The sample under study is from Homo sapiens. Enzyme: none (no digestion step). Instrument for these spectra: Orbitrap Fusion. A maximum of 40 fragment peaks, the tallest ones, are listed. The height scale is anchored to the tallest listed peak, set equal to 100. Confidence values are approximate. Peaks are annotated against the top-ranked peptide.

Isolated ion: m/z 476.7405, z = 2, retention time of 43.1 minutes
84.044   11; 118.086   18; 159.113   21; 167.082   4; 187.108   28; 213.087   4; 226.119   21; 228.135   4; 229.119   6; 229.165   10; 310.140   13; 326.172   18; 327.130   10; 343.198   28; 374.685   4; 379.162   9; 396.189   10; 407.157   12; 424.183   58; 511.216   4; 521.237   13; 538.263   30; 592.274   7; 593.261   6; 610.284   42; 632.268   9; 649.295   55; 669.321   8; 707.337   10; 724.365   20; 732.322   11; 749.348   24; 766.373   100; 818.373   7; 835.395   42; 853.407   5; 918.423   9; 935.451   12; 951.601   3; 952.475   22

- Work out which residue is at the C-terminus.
  Valine (V)

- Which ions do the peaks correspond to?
  118.09 y1 +V, 343.20 y3 +PQ, 669.32 y6 +PDN, 766.37 y7 +P, 853.41 y8 +S, 187.11 b2 +VS, 610.28 b6, 707.34 b7 +P, 835.40 b8 +Q, 228.14 y2-H2O, 229.12 y2-NH3, 326.17 y3-NH3, 749.35 y7-NH3, 592.27 b6-H2O, 593.26 b6-NH3, 818.37 b8-NH3, 159.11 a2, 952.48 precursor, 213.09 int. PD, 226.12 int. PQ, 310.14 int. PPD, 327.13 int. PDN, 424.18 int. PPDN, 521.24 int. PPDNP, 649.30 int. PPDNPQ, 84.04 imm Q-NH3

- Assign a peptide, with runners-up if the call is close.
  VSPPDNPQV
Probability correct: 99%
Also possible: -

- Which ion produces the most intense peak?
  Ion: y7. m/z: 766.373. Corresponds to the last 7 residues (PPDNPQV), charge 1+.

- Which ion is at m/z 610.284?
  The ion observed at m/z 610.284 is b6. It represents the first 6 residues (VSPPDN), charge 1+.